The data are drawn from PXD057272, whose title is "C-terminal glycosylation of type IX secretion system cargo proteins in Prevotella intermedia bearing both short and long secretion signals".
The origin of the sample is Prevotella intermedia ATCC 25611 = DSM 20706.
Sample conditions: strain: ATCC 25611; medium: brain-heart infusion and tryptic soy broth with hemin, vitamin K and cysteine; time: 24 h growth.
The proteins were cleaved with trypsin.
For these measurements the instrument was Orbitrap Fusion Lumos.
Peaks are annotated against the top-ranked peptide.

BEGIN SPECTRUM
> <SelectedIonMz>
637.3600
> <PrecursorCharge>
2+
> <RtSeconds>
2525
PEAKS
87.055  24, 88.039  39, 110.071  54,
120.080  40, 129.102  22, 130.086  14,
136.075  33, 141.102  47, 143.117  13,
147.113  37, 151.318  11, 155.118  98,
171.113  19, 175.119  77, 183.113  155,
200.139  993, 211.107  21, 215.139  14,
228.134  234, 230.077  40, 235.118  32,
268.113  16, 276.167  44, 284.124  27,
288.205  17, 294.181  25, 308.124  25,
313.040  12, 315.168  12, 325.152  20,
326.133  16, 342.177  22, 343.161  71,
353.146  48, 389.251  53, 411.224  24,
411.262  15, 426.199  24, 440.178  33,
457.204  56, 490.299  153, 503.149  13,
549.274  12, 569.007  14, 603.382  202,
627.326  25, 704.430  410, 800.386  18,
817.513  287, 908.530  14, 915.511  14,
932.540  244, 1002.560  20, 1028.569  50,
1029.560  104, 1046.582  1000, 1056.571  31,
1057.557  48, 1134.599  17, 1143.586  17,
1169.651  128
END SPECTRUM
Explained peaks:
- y1 +R, 175.119
- y2 +T, 276.167
- y3 +I, 389.251
- y4 +T, 490.299
- y5 +L, 603.382
- y6 +T, 704.430
- y7 +L, 817.513
- y8 +D, 932.540
- y9 +N, 1046.582
- b2 +NI, 228.134
- b3 +N, 342.177
- b4 +D, 457.204
- y8-NH3, 915.511
- y9-H2O, 1028.569
- y9-NH3, 1029.560
- b2-NH3, 211.107
- b3-NH3, 325.152
- b4-NH3, 440.178
- a1, 87.055
- a2, 200.139
- int(LT), 215.139
- int(ND), 230.077
- int(IND), 343.161
- immonium D, 88.039
ID: NINDLTLTITR [99%]
Modifications: none; Theoretical neutral mass: 1272.7038 Da; Precursor error: +1.3 ppm; Neutral mass: 1272.705 Da